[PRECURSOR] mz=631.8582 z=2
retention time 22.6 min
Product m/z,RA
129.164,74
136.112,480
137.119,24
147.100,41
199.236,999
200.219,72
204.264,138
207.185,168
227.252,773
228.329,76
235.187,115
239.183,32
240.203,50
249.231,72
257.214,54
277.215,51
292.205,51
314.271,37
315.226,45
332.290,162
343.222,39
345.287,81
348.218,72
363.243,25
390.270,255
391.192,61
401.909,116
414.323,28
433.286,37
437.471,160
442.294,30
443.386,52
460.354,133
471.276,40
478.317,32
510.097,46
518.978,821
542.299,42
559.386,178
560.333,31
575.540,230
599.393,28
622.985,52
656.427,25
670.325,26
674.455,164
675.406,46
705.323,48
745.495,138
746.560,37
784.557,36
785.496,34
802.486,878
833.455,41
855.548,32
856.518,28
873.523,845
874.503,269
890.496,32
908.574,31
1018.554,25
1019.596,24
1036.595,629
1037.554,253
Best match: LLYAGADVQKGK (60%)
Precursor neutral mass: 1261.702 Da
Fragment assignments: nothing assigned

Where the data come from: Sample conditions: run type: standard. Note that fragmentation was by HCD. Source: synthetic peptides.